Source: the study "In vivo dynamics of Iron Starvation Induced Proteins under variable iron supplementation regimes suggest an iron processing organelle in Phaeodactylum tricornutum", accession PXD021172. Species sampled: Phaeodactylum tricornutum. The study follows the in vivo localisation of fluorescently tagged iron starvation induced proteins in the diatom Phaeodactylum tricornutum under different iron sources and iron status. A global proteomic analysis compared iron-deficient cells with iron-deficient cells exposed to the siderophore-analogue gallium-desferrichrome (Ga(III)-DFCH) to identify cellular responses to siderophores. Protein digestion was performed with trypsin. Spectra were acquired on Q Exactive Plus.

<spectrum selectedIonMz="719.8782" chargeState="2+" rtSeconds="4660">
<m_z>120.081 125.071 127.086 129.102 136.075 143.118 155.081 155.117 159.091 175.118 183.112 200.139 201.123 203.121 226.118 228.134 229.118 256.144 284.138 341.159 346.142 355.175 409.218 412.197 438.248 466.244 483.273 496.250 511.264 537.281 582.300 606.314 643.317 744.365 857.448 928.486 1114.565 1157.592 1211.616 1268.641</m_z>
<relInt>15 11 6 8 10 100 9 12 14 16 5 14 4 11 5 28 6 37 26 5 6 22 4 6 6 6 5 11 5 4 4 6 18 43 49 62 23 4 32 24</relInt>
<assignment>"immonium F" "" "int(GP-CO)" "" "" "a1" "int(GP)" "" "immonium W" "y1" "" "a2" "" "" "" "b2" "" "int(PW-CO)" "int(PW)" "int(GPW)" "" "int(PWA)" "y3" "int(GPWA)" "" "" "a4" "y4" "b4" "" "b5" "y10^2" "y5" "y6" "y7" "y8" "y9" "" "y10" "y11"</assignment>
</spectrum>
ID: [+57.0215]-LGPWALTFSFSR [high]
Modified residues: carbamidomethylation on the N-terminus
Molecular formula: C69H99N17O17
Precursor mass error: +0.9 ppm
Explained intensity: 86%
Backbone bonds with an ion: 10 of 11
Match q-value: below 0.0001
From protein: Fructose-bisphosphate aldolase (PTTT1_LOCUS32961, A0A8J9TRB0)
Residues: 237-248
Neutral mass: 1437.742 Da
Residues whose order the peaks leave open: F10-S11